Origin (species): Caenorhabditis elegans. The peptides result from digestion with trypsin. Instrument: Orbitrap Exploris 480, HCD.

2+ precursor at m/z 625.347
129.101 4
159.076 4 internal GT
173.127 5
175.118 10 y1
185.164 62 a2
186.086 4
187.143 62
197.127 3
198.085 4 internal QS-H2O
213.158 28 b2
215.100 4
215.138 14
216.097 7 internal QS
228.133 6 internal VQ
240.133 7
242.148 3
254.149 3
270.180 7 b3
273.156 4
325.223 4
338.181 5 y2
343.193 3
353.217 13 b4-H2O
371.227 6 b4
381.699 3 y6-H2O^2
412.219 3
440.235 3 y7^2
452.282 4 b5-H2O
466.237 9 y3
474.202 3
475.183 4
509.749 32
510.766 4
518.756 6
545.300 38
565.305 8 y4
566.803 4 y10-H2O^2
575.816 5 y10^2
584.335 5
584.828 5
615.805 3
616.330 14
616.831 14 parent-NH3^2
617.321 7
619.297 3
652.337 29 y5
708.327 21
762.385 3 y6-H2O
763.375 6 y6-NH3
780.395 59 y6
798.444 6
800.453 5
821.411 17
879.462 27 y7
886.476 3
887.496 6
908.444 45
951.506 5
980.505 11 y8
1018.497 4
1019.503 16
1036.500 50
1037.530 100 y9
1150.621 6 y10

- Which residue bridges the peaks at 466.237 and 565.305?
  It works out to 99.068, which fits valine (V) (residue mass 99.068).

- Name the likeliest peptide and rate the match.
  VLGTVQSVQYR (99%)